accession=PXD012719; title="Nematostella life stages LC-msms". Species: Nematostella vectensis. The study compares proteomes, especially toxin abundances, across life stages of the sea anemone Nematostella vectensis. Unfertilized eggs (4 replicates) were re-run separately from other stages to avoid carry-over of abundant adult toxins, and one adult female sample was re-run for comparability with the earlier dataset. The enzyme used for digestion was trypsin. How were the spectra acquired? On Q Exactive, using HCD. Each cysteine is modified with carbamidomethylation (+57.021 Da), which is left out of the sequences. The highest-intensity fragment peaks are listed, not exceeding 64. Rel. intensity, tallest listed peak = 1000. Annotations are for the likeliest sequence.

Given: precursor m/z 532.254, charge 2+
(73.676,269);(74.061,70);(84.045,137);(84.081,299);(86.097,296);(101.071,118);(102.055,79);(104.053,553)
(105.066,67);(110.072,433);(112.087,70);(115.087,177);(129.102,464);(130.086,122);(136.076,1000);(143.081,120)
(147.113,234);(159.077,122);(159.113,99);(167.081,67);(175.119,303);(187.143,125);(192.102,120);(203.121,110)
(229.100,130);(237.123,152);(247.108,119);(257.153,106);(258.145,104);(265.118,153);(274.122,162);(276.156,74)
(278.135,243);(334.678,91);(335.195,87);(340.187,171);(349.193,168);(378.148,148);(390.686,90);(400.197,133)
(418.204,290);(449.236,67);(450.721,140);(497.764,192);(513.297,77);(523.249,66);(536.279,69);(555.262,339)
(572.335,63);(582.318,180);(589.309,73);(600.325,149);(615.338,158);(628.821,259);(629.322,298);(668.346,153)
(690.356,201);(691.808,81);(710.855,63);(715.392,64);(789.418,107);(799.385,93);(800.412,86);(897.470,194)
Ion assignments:
175.12 → y1 +R
418.20 → y4 +GAD
555.26 → y5 +H
278.14 → y5^2+
668.35 → y6 +L
334.68 → y6^2+
799.39 → y7 +M
400.20 → y7^2+
450.72 → y8^2+ +T
265.12 → b2 +YT
247.11 → b2-H2O
378.15 → b3-H2O
237.12 → a2
523.25 → precursor-H2O^2+
74.06 → imm T
86.10 → imm L/I
104.05 → imm M
110.07 → imm H
112.09 → imm R-NH3
136.08 → imm Y
Call: YTMLHGADR
Conf.: 99%
PTMs: none
Bonds covered: 6 of 8
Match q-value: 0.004
Neutral mass: 1062.493 Da
Stretches of unproven order: G6-D8